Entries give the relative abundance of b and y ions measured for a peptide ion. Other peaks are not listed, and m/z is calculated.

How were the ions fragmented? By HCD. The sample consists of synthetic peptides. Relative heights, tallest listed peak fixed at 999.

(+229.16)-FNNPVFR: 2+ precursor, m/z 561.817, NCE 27
175.119=874 (y1)
322.187=42 (y2)
377.239=208 (b1)
491.282=125 (b2)
518.309=208 (y4)
605.324=999 (b3)
632.352=125 (y5)
746.394=250 (y6)
801.446=708 (b5)
948.514=416 (b6)

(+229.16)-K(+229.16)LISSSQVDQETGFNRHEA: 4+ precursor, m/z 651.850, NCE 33
294.218=40 (b1^2)
350.760=40 (b2^2)
356.156=50 (y3)
407.302=120 (b3^2)
415.699=40 (y7^2)
450.818=40 (b4^2)
466.223=130 (y8^2)
494.334=80 (b5^2)
537.850=200 (b6^2)
594.773=50 (y10^2)
601.879=999 (b7^2)
626.300=50 (y5)
651.413=440 (b8^2)
708.927=639 (b9^2)
750.415=100 (b16^3)
772.956=140 (b10^2)
796.101=60 (b17^3)
830.390=210 (y7)
837.477=100 (b11^2)
931.438=220 (y8)
1060.481=70 (y9)
1188.539=40 (y10)

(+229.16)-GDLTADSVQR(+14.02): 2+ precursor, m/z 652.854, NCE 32
189.135=519 (y1)
287.192=80 (b1)
317.193=30 (y2)
402.219=619 (b2)
503.294=999 (y4)
515.303=180 (b3)
616.350=160 (b4)
618.321=60 (y5)
687.387=90 (b5)
689.358=100 (y6)
790.405=130 (y7)
802.414=769 (b6)
889.446=220 (b7)
903.489=280 (y8)
988.515=200 (b8)
1018.516=30 (y9)
1116.573=210 (b9)

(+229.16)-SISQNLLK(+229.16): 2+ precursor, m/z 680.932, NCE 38
317.202=839 (b1)
376.276=999 (y1)
430.286=470 (b2)
489.360=460 (y2)
517.318=290 (b3)
602.444=220 (y3)
645.377=290 (b4)
716.487=290 (y4)
759.420=559 (b5)
844.545=190 (y5)
872.504=420 (b6)
931.577=330 (y6)
985.588=250 (b7)
1044.661=120 (y7)

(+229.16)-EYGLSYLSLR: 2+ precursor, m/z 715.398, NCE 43
175.119=999 (y1)
288.203=120 (y2)
359.213=659 (b1)
375.235=100 (y3)
488.319=90 (y4)
522.276=190 (b2)
579.298=480 (b3)
651.382=90 (y5)
692.382=450 (b4)
738.414=90 (y6)
779.414=749 (b5)
851.499=40 (y7)
908.520=130 (y8)
942.477=260 (b6)
1055.561=80 (b7)
1071.583=220 (y9)
1142.593=50 (b8)
1255.677=70 (b9)

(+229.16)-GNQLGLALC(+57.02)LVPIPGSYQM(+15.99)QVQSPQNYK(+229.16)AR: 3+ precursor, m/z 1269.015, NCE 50
175.119=60 (y1)
246.156=20 (y2)
287.192=70 (b1)
401.235=200 (b2)
529.293=589 (b3)
603.414=20 (y3)
642.377=280 (b4)
699.399=999 (b5)
766.477=20 (y4)
812.483=480 (b6)
880.520=20 (y5)
883.520=450 (b7)
996.604=130 (b8)
1105.632=50 (y7)
1156.635=70 (b9)
1192.664=20 (y8)
1269.719=10 (b10)
1320.722=20 (y9)

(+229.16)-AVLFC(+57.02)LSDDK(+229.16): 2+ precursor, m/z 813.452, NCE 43
301.207=999 (b1)
376.276=689 (y1)
400.276=899 (b2)
491.303=320 (y2)
513.360=539 (b3)
606.330=70 (y3)
660.428=190 (b4)
693.362=170 (y4)
806.446=90 (y5)
820.459=150 (b5)
933.543=30 (b6)
966.476=80 (y6)
1020.575=20 (b7)
1113.545=80 (y7)
1135.602=50 (b8)
1226.629=30 (y8)
1250.629=40 (b9)
1325.697=10 (y9)

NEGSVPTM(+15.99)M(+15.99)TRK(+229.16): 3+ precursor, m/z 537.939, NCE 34
244.093=280 (b2)
301.114=60 (b3)
376.276=10 (y1)
388.146=80 (b4)
514.775=40 (y6^2)
563.302=999 (y7^2)
612.836=130 (y8^2)
656.352=110 (y9^2)
684.862=529 (y10^2)
749.384=30 (y11^2)

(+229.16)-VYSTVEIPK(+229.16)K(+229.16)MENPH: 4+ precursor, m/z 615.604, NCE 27
156.077=220 (y1)
253.130=290 (y2)
329.239=70 (b1)
367.172=10 (y3)
480.280=100 (y8^3)
492.302=50 (b2)
492.760=10 (y6^2)
496.215=10 (y4)
517.974=70 (y9^3)
560.988=20 (y10^3)
579.334=70 (b3)
594.011=20 (y11^3)
611.720=40 (b10^3)
655.400=50 (b11^3)
671.389=20 (y7^2)
680.382=210 (b4)
698.414=190 (b12^3)
711.059=30 (y14^3)
719.916=500 (y8^2)
736.429=999 (b13^3)
768.780=160 (b14^3)
776.458=60 (y9^2)
779.450=110 (b5)
840.979=100 (y10^2)
890.513=20 (y11^2)
908.493=230 (b6)
941.037=20 (y12^2)
1021.577=30 (b7)
1066.085=10 (y14^2)

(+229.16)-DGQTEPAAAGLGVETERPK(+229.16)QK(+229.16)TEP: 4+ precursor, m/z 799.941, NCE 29
345.197=50 (b1)
481.301=50 (y8^3)
530.277=130 (b3)
557.998=40 (y10^3)
631.325=160 (b4)
634.035=30 (y12^3)
643.398=20 (y7^2)
653.042=60 (y13^3)
690.737=110 (y14^3)
709.744=150 (y15^3)
721.448=20 (y8^2)
733.423=230 (y16^3)
757.102=190 (y17^3)
760.367=999 (b5)
780.781=100 (y18^3)
785.969=40 (y9^2)
789.429=30 (b19^3)
813.132=619 (y19^3)
836.493=100 (y10^2)
857.420=80 (b6)
901.015=250 (y11^2)
928.457=140 (b7)
950.549=160 (y12^2)
979.060=859 (y13^2)
999.494=90 (b8)
1035.602=170 (y14^2)
1064.112=629 (y15^2)
1070.532=40 (b9)
1099.631=370 (y16^2)
1127.553=110 (b10)
1135.149=270 (y17^2)
1170.668=140 (y18^2)
1219.194=250 (y19^2)